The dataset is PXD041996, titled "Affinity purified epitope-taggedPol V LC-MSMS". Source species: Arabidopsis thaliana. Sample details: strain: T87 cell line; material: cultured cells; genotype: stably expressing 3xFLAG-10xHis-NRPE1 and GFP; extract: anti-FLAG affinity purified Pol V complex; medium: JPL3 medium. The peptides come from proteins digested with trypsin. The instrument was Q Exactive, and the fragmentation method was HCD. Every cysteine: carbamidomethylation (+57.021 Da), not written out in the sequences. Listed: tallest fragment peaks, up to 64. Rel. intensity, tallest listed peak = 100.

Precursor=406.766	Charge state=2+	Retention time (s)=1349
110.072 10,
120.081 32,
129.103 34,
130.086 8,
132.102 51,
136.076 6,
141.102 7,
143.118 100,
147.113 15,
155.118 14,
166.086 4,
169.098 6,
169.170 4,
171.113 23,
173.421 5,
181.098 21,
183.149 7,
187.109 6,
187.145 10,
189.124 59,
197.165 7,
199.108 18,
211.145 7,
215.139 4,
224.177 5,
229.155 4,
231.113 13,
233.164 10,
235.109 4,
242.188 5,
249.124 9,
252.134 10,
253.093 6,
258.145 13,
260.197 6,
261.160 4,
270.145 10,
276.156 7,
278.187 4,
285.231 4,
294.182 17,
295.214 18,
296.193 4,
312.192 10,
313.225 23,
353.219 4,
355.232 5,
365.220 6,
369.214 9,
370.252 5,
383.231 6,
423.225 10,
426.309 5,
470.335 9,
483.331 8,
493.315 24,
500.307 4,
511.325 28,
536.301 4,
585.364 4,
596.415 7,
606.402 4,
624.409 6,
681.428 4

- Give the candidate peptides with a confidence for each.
  KLAPTIGI
P(correct): 98%

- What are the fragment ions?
  132.102 = y1 | 189.124 = y2 | 500.307 = y5 | 242.188 = b2 | 313.225 = b3 | 511.325 = b5 | 624.409 = b6 | 681.428 = b7 | 171.113 = y2-H2O | 224.177 = b2-H2O | 295.214 = b3-H2O | 493.315 = b5-H2O | 606.402 = b6-H2O | 285.231 = a3 | 483.331 = a5 | 596.415 = a6 | 252.134 = int. APT-H2O | 270.145 = int. APT | 294.182 = int. PTI-H2O | 312.192 = int. PTI | 369.214 = int. PTIG | 383.231 = int. LAPT

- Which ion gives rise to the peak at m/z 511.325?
  The ion at m/z 511.325 is b5, corresponding to the first 5 residues (KLAPT), charge 1+.

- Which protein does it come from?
  Large ribosomal subunit protein eL13z (RPL13B, P41127), residues 87 to 94; number of other genes with the same peptide: 8.

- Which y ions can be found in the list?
  y1, y2 and y5.

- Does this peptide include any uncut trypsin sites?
  1; cleavage was missed after K1.